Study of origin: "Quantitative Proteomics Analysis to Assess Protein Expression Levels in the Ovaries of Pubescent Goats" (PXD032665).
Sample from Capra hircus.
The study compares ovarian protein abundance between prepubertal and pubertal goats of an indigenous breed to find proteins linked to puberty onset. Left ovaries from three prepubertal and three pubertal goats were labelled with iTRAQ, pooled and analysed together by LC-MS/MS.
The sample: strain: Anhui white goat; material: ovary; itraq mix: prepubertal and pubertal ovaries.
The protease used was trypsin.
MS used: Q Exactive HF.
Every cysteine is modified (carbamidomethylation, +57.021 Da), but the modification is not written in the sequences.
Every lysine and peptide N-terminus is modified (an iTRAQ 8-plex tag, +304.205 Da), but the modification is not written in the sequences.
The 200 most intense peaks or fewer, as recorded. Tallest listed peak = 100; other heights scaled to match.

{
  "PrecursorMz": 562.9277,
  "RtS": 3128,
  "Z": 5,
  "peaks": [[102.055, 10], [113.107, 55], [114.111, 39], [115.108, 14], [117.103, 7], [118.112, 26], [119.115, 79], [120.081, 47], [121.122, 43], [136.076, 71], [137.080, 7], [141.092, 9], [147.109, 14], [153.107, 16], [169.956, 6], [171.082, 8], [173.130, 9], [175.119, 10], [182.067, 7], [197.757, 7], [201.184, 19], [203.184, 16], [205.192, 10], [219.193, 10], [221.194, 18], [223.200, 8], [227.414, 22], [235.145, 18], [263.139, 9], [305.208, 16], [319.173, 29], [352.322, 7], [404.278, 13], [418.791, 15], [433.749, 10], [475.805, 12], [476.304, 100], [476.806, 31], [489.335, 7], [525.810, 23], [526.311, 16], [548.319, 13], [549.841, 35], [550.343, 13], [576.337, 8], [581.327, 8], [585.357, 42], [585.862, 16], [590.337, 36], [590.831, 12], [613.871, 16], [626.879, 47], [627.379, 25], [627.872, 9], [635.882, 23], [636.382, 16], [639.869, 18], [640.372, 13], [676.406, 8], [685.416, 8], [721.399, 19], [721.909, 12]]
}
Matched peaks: y1 +R at 175.119 | y3 +SG at 319.173 | y5++ +KD at 433.749 | y7++ +AI at 525.810 | y8++ +E at 590.337 | y9++ +V at 639.869 | y10++ +Y at 721.399 | b1 +V at 404.278 | b2++ +K at 418.791 | b3++ +D at 476.304 | b4++ +F at 549.841 | b5++ +A at 585.357 | b6++ +T at 635.882 | b7++ +V at 685.416 | y8-H2O++ at 581.327 | b6-H2O++ at 626.879 | b7-H2O++ at 676.406 | internal VY-CO at 235.145 | internal VY at 263.139 | E immonium at 102.055 | Y immonium at 136.076 | reporter ion at 113.107 | reporter ion at 114.111 | reporter ion at 115.108 | reporter ion at 117.103 | reporter ion at 118.112 | reporter ion at 119.115 | reporter ion at 121.122 | Y immonium M+1 at 137.080 | b3++ M+1 at 476.806 | y7++ M+1 at 526.311 | b4++ M+1 at 550.343 | b5++ M+1 at 585.862 | b6-H2O++ M+1 at 627.379 | b6++ M+1 at 636.382 | y9++ M+1 at 640.372
Call: VKDFATVYVEAIKDSGR
Estimated probability: 99%
Other candidates: none in contention
Modifications: only the fixed ones
Matched intensity: 74%
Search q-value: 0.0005
Precursor neutral mass: 2809.602 Da
Order taken from the database: A11-I12, K13-D14, S15-G16